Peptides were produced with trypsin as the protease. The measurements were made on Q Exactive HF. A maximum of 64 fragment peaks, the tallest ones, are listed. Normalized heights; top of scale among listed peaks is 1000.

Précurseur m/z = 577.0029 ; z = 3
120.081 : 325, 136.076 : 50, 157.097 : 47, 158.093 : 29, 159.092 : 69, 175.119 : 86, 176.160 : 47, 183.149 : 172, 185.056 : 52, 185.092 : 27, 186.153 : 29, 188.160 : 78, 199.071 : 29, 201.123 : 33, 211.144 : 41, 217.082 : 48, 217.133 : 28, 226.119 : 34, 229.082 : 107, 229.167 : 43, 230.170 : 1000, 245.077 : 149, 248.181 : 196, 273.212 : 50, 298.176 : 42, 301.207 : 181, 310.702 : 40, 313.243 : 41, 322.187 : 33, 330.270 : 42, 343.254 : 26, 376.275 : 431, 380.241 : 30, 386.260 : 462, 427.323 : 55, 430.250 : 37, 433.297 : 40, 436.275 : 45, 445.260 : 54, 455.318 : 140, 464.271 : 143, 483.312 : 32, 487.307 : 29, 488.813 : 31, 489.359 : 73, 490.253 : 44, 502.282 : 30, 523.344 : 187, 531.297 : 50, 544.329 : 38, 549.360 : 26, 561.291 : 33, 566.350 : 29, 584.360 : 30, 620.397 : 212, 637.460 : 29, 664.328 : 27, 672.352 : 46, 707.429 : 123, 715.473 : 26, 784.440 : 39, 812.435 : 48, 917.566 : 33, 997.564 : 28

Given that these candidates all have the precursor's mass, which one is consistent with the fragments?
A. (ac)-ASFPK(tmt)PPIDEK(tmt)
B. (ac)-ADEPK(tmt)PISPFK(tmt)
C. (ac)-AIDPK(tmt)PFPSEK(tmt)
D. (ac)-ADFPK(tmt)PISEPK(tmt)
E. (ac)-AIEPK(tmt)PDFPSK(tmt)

Selected: B, (ac)-ADEPK(tmt)PISPFK(tmt). Count the b and y ions that match: 2 for A, 8 for B, 1 for C, 2 for D and 2 for E.

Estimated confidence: 99%
Interpreted peaks: {"immonium F": 120.081, "b2": 229.082, "cleaved tag": 230.170, "internal-PIS": 298.176, "y3++": 310.702, "y1": 376.275, "y2": 523.344, "internal-EPK(tmt)-H2O": 566.350, "internal-EPK(tmt)": 584.360, "y3": 620.397, "y4": 707.429, "a5": 784.440, "b5": 812.435, "y6": 917.566}